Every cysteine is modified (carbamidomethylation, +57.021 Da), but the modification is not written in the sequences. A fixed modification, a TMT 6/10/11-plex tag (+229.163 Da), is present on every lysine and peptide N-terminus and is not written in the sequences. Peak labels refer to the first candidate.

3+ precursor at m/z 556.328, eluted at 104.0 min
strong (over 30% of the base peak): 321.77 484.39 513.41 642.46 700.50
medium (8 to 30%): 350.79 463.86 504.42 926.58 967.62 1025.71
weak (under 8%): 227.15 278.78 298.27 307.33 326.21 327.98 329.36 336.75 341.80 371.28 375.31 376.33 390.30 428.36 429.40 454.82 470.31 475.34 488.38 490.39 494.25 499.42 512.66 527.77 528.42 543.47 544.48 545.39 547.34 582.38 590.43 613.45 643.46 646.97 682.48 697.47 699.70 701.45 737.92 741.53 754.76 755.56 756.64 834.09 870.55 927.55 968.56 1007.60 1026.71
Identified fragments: 321.77 is y6(2+); 350.79 is b5(2+); 371.28 is y7(2+); 375.31 is y3; 376.33 is y3 isotope; 428.36 is b2; 429.40 is b2 isotope; 454.82 is b7-H2O(2+); 463.86 is b7(2+); 484.39 is y9(2+); 488.38 is y4; 504.42 is b8-H2O(2+); 513.41 is b8(2+); 545.39 is y5; 547.34 is y11-H2O(2+); 613.45 is b4; 642.46 is y6; 643.46 is y6 isotope; 646.97 is b11(2+); 682.48 is b5-H2O; 697.47 is b12(2+); 700.50 is b5; 701.45 is b5 isotope; 741.53 is y7; 870.55 is y8; 926.58 is b7; 927.55 is b7 isotope; 967.62 is y9; 968.56 is y9 isotope; 1007.60 is b8-H2O; 1025.71 is b8; 1026.71 is b8 isotope
What it could be:
  VVQGSPEVPGITVR (0.99)
Mods: only the fixed ones
Species: Homo sapiens

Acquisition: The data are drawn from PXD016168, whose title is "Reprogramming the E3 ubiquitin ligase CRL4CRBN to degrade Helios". Biological source: Homo sapiens. Sample conditions: run type: fraction series; strain: Jurkat; material: cells; health: T-cell acute lymphoblastic leukemia cell line; time: 4 hours; tmt channels: vehicle (DMSO) x3, ALV1 1 µM, ALV2 1 µM; fraction: 15. The protease here was trypsin. MS2 spectra: CID, acquired on Orbitrap Fusion Lumos. Fragment masses are of low resolution, good to about 0.5 m/z.